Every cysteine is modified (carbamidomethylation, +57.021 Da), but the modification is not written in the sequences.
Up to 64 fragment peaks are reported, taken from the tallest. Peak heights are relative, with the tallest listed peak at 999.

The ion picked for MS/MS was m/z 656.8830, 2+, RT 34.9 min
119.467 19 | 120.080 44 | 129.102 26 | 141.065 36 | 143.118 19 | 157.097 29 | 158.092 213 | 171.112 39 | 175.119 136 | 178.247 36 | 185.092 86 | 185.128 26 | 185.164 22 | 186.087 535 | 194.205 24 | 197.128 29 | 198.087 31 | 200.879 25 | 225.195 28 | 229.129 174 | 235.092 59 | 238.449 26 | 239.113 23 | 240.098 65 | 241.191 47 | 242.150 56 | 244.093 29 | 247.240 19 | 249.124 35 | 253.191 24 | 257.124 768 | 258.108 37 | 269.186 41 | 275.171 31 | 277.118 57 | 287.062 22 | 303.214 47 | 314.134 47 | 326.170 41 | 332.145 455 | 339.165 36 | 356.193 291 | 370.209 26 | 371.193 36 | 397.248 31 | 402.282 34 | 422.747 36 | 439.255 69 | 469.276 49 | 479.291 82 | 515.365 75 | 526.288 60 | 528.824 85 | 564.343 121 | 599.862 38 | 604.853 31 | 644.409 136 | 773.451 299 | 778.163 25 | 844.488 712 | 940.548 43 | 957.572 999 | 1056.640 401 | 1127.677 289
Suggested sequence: NAAVLAEELVKR (secure)
Modifications: none; Formula: C57H101N17O18; Protein: Serine hydroxymethyltransferase (glyA, A0A2G8I1R4); Protein's organism: Prevotella intermedia; Neutral mass: 1311.751 Da; Residues whose order the peaks leave open: none
Labelled peaks:
AV-CO internal 143.118
a2 158.092
AV internal 171.112
y1 175.119
LA internal 185.128
b2 186.087
a3 229.129
b3-H2O 239.113
b3-NH3 240.098
AAV internal 242.150
b3 257.124
y2 303.214
b4-NH3 339.165
b4 356.193
y3 402.282
y7^2+ 422.747
b5 469.276
y8^2+ 479.291
y4 515.365
y9^2+ 528.824
y10^2+ 564.343
y11^2+ 599.862
y5 644.409
y6 773.451
y7 844.488
y8-NH3 940.548
y8 957.572
y9 1056.640
y10 1127.677

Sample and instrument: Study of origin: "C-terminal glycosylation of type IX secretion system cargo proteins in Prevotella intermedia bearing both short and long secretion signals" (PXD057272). organism=Prevotella intermedia ATCC 25611 = DSM 20706. Recorded for this sample: strain: ATCC 25611; medium: brain-heart infusion and tryptic soy broth with hemin, vitamin K and cysteine; time: 24 h growth. Protease used: trypsin. The experiment used Orbitrap Fusion Lumos as its mass spectrometer.